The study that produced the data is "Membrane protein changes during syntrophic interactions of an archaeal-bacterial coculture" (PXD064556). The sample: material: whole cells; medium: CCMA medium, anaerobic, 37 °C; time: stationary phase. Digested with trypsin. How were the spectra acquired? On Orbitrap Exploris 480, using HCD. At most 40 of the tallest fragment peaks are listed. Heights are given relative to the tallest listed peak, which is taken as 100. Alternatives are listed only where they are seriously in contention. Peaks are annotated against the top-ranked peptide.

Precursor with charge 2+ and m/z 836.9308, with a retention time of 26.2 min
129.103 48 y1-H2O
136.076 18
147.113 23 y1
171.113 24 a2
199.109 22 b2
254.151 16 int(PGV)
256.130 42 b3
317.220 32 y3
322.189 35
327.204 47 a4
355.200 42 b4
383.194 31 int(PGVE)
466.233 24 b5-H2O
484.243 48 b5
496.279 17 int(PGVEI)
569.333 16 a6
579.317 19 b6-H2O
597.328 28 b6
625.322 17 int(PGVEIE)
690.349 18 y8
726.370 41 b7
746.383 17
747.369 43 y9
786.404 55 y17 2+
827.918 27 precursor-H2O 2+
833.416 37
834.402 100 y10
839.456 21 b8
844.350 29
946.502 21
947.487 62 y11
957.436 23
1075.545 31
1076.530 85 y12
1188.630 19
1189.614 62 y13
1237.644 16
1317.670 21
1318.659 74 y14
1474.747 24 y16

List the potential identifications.
TPGVEIEISGGGSGN[Deamidated]GIK
Probability: 0.90